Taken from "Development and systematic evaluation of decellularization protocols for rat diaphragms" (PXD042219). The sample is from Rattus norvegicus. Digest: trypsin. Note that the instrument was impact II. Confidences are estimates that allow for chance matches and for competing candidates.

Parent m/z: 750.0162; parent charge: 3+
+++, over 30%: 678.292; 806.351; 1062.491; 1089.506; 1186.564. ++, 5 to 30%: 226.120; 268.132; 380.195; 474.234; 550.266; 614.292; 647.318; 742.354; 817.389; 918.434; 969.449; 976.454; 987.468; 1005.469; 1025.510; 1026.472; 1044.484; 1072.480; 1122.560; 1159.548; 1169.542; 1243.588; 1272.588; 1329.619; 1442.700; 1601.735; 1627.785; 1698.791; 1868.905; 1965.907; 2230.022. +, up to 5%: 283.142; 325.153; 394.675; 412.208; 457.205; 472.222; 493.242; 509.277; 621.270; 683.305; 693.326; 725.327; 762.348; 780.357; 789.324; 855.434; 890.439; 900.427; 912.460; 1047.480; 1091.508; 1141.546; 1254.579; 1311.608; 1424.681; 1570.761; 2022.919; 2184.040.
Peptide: GPAGPP(ox)GPP(ox)GTSGPP(ox)GLQGM(ox)P(ox)GER
Conf.: moderate
Peak annotations:
m/z 1062.491: b13
m/z 1186.564: y11
m/z 1089.506: y10
m/z 806.351: y7
m/z 678.292: y6
m/z 1044.484: b13-H2O
m/z 474.234: y4
m/z 1329.619: b16
m/z 1025.510: y10-CH4SO
m/z 1243.588: y12
m/z 918.434: b11
m/z 1005.469: b12
m/z 1122.560: y11-CH4SO
m/z 976.454: y9
m/z 1442.700: b17
m/z 987.468: b12-H2O
m/z 1272.588: b15
m/z 550.266: b7
m/z 742.354: b9-H2O
m/z 1627.785: b19
m/z 614.292: y6-CH4SO
m/z 1159.548: b14
m/z 1698.791: y17
m/z 817.389: b10
m/z 647.318: b8
m/z 1965.907: y20
m/z 1601.735: y16
m/z 226.120: b3
m/z 380.195: b5
m/z 268.132: internal GPP(ox)
m/z 1169.542: y11-NH3
m/z 1072.480: y10-NH3
m/z 912.460: y9-CH4SO
m/z 900.427: b11-H2O
m/z 2022.919: y21
m/z 1311.608: b16-H2O
m/z 283.142: b4
m/z 621.270: y5
m/z 325.153: internal GPP(ox)G
m/z 509.277: internal PP(ox)GLQ
m/z 890.439: a11
m/z 1047.480: y22++
m/z 493.242: b6
m/z 457.205: y4-NH3
m/z 1254.579: b15-H2O
m/z 1570.761: b18
m/z 855.434: y8-CH4SO
m/z 789.324: y7-NH3
m/z 1424.681: b17-H2O
m/z 394.675: y7-H2O++